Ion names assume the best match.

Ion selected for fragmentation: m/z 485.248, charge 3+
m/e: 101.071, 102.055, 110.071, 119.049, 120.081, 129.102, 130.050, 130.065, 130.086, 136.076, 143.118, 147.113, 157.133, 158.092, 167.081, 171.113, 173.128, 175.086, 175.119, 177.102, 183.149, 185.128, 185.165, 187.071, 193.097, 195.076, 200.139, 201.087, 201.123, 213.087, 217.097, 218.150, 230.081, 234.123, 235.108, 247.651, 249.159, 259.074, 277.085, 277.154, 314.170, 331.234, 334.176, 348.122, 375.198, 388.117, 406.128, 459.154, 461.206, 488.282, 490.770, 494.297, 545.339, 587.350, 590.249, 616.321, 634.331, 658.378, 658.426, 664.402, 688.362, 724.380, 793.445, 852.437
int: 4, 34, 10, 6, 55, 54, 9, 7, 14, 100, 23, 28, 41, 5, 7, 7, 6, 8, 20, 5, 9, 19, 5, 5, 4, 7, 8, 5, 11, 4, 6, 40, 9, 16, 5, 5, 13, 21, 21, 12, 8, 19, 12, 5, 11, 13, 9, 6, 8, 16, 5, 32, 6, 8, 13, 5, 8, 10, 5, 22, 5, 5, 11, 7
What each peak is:
- 136.076: Y immonium
- 129.102: y1-H2O
- 157.133: a2
- 218.150: y2
- 102.055: E immonium
- 494.297: y4
- 147.113: y1
- 143.118: internal GI-CO
- 664.402: y6
- 259.074: internal EM[Oxidation]-H2O
- 277.085: internal EM[Oxidation]
- 331.234: y3
- 185.128: b2
- 130.086: y1-NH3
- 590.249: b5
- 249.159: internal IY-CO
- 388.117: internal EM[Oxidation]E-H2O
- 277.154: internal IY
- 334.176: internal GIY
- 201.123: y2-NH3
- 793.445: y7
- 406.128: internal EM[Oxidation]E
- 200.139: y2-H2O
- 314.170: b3
- 461.206: b4
- 171.113: internal GI
- 201.087: internal EA
- 187.071: internal EG
- 348.122: internal M[Oxidation]EA
- 247.651: y4(2+)
Plausible peptides:
1. AIEM[Oxidation]EAEGIYLAK (confidence 99%)
Molecular formula: C64H104N14O22S; Backbone bonds with an ion: 10 of 12; Residues the ladder does not order: A1-I2, G8-I9

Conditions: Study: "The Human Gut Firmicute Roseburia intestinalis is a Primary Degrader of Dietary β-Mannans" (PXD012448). The material is from Roseburia intestinalis L1-82. Experimental condition: strain: L1-82; genome: PRJNA30005; medium: YCFA with 0.5% glucose; time: mid-exponential phase. Proteolysis was carried out with trypsin. Instrument = Q Exactive; fragmentation = HCD.